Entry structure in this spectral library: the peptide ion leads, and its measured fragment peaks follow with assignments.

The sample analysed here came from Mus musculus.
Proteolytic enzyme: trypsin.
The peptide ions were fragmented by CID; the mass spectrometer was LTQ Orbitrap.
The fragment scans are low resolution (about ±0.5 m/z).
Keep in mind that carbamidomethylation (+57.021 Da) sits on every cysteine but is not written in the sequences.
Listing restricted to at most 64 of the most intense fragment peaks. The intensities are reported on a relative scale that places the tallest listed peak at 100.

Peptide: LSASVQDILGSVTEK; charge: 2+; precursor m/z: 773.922
  377.39,23.9 <y3>
  527.32,16.6
  563.39,20.9 <y5>
  598.82,21.3
  620.38,100.0 <y6>
  621.45,25.2 <y6 iso1>
  627.37,20.2
  638.62,15.6 <y12²⁺>
  640.66,36.6
  654.18,18.2
  655.33,17.6
  661.35,15.8
  665.23,20.2
  674.25,26.3
  683.82,24.4
  694.23,21.5
  708.85,19.3
  724.44,34.1
  727.10,17.3
  733.57,68.8 <y7>
  734.54,23.4 <y7 iso1>
  735.51,17.4
  737.48,17.5
  738.46,77.0
  741.74,15.8
  743.42,18.7
  746.97,43.4
  747.64,36.2
  753.50,15.7
  755.51,53.7
  756.65,42.6
  757.41,15.0
  759.45,18.0
  761.62,21.1
  762.51,23.2
  763.84,25.7
  764.82,23.0
  846.61,21.2 <y8>
  847.62,20.7
  855.61,16.1
  856.82,14.8
  877.82,14.6
  893.95,14.8
  897.87,36.2
  903.61,19.0
  909.64,20.5 <b9-H2O>
  910.67,16.1
  914.79,16.6
  927.60,20.3 <b9>
  934.66,19.8
  959.41,15.7
  961.54,42.5 <y9>
  962.64,28.7 <y9 iso1>
  970.47,21.3
  992.65,15.4
  998.40,29.2
  999.38,27.1
  1036.77,27.8
  1037.59,15.8
  1086.01,24.5
  1086.61,18.5
  1089.62,60.6 <y10>
  1090.69,23.4 <y10 iso1>
  1275.57,17.8
How sure: firm

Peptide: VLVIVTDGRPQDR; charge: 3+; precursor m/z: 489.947
  185.27,4.0 <a2>
  213.22,8.5 <b2>
  262.28,2.5
  302.32,3.0
  312.47,5.2
  342.44,2.8
  343.41,4.0
  364.85,2.5
  396.41,3.3
  397.49,2.7
  402.58,2.4
  411.36,3.5
  415.51,3.1
  416.33,3.3
  419.37,7.1
  422.51,5.0
  428.31,2.1
  431.35,3.3
  434.57,2.2
  442.70,2.3
  443.52,3.5
  444.48,8.7
  452.37,13.4
  453.44,3.5
  454.31,13.7
  459.48,2.3
  461.06,3.9
  462.30,2.1
  467.67,3.4
  469.49,2.1
  471.41,33.1
  472.53,15.1
  473.41,2.3
  477.47,12.8 <b9²⁺>
  480.52,33.7
  505.29,2.8
  508.14,2.6
  519.75,2.0
  522.32,15.0 <y9²⁺>
  548.03,2.1
  562.45,3.3
  563.41,2.6
  571.54,3.5
  578.87,29.1 <y10²⁺>
  579.54,2.4
  580.27,2.4
  582.03,2.8
  585.93,2.0
  605.93,2.5
  610.04,4.6
  625.52,4.9 <b6>
  628.40,100.0 <y11²⁺>
  639.46,2.2
  646.68,3.2
  649.47,2.6
  665.48,3.7
  676.45,2.6
  678.24,2.2
  685.09,4.1
  701.64,5.6
  702.62,6.9
  717.74,2.2
  821.60,2.2
  831.62,4.2
How sure: firm

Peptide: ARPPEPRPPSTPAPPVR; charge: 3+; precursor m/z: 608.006
  211.19,4.9
  228.25,3.4 <b2>
  285.18,3.2
  402.86,3.3
  451.36,5.0
  484.37,2.9
  499.63,6.1
  500.52,6.8
  506.43,7.8
  509.32,18.4
  510.43,3.7
  532.43,7.3
  535.97,3.5
  537.97,7.9
  543.46,3.0 <b10²⁺>
  544.38,14.3
  546.13,3.6
  551.30,35.8 <b5>
  552.37,13.8 <b5 iso1>
  555.80,14.1
  563.43,4.5
  572.49,9.1
  573.13,14.5
  573.74,3.0
  577.64,8.2
  578.33,3.3
  580.39,3.1
  585.26,8.7
  586.29,8.4
  586.98,4.8
  589.36,11.0
  590.46,17.7
  591.40,7.3
  593.62,13.1
  594.62,4.4
  595.38,2.9
  596.55,7.8
  598.59,17.8
  599.63,56.3
  600.32,12.6
  636.68,100.0 <y6 or y12²⁺>
  637.59,15.4
  678.11,5.7 <b13²⁺>
  678.94,3.0
  698.43,3.1
  699.29,3.1
  789.82,3.0
  798.21,67.0 <y15²⁺>
  799.09,18.8
  810.73,4.6
  811.53,6.7
  812.64,2.9
  824.78,12.5 <b16²⁺ or y8>
  825.55,5.5
  833.48,3.8
  932.71,4.5
  946.47,4.5
  968.51,2.9
  982.51,5.9
  998.74,10.3 <b9>
  999.67,3.1 <b9 iso1>
  1000.66,3.0
  1018.70,4.8 <y10>
  1019.71,4.1
How sure: firm

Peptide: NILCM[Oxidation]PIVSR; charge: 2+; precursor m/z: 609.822
  200.20,18.6 <a2>
  226.15,13.3
  262.35,18.7 <y2>
  285.21,11.2
  340.41,13.6
  341.30,20.2 <b3>
  355.24,38.2
  366.41,13.2
  382.43,12.7
  383.35,60.4
  400.20,21.7
  468.59,10.2
  473.73,12.1
  480.49,13.0
  481.51,13.6
  491.43,13.5
  496.54,100.0 <y8²⁺>
  513.35,12.8
  521.46,11.0
  535.66,20.7
  540.17,14.6
  542.75,13.9
  548.14,14.4
  552.88,12.4
  554.03,13.7
  555.66,12.8
  559.46,12.1
  566.64,10.9
  571.55,47.3 <y5>
  572.60,16.6 <y5 iso1>
  580.58,15.1
  581.46,11.7
  590.13,21.4
  591.55,54.3
  592.55,50.0
  593.43,47.9
  600.37,81.5 <precursor-H2O²⁺>
  601.20,77.2
  601.89,33.4
  618.62,13.0
  707.64,12.1
  710.17,10.7
  718.66,18.2 <y6>
  719.58,11.1 <y6 iso1>
  739.60,10.6
  774.90,27.2
  775.60,10.6
  785.53,13.3
  792.58,10.2
  793.57,11.1
  827.80,14.0
  833.46,25.0
  841.57,12.3 <b7-NH3>
  842.85,15.1
  858.77,12.8
  878.54,61.2 <y7>
  879.64,45.4
  932.57,62.1
  933.64,20.3
  957.64,10.7 <b8>
  991.67,47.6 <y8>
  992.66,67.4
  1070.89,12.0
  1079.77,22.1
How sure: firm

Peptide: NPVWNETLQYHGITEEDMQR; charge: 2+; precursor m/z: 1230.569
  434.26,19.9 <y3>
  549.35,9.2 <y4>
  678.47,9.2 <y5>
  741.35,15.6
  807.56,12.1
  908.45,44.2 <y7>
  909.49,11.6 <y7 iso1>
  937.53,12.8 <b8-NH3>
  982.70,19.3 <y16²⁺>
  1046.70,8.6
  1067.56,8.3
  1075.85,100.0 <y17²⁺>
  1076.83,9.2
  1078.58,66.6 <y9>
  1079.55,27.5 <y9 iso1>
  1082.58,9.8 <b9>
  1092.49,7.9
  1105.86,10.2
  1115.90,14.8
  1125.21,36.9 <y18²⁺>
  1151.54,10.2
  1165.06,13.9
  1173.41,39.6 <y19²⁺>
  1174.17,14.2
  1177.92,14.8
  1192.40,14.0
  1197.00,19.3
  1197.89,11.2
  1198.73,13.4
  1199.97,13.2
  1203.69,10.2
  1204.73,7.9
  1209.35,18.6
  1212.98,45.1
  1214.11,38.4
  1215.52,89.7 <y10>
  1216.59,26.1 <y10 iso1>
  1274.93,17.2
  1361.64,8.1 <y11-NH3>
  1365.71,10.2 <b11-NH3>
  1378.63,48.1 <y11>
  1379.76,34.9 <y11 iso1>
  1382.85,32.8 <b11>
  1383.69,13.4 <b11 iso1>
  1414.34,9.9
  1455.46,7.9
  1467.62,9.7
  1489.70,11.7 <y12-NH3>
  1506.76,27.7 <y12>
  1507.78,21.2 <y12 iso1>
  1552.90,8.8 <b13>
  1553.78,12.0
  1619.86,23.7 <y13>
  1620.82,19.3 <y13 iso1>
  1719.22,12.9
  1720.76,20.2 <y14>
  1722.03,12.1
  1782.86,8.5 <b15>
  1784.00,13.4
  1849.97,10.3 <y15>
  1912.12,10.0
  1912.98,18.1
  1945.95,10.8 <y16-H2O>
  1964.16,11.3
How sure: firm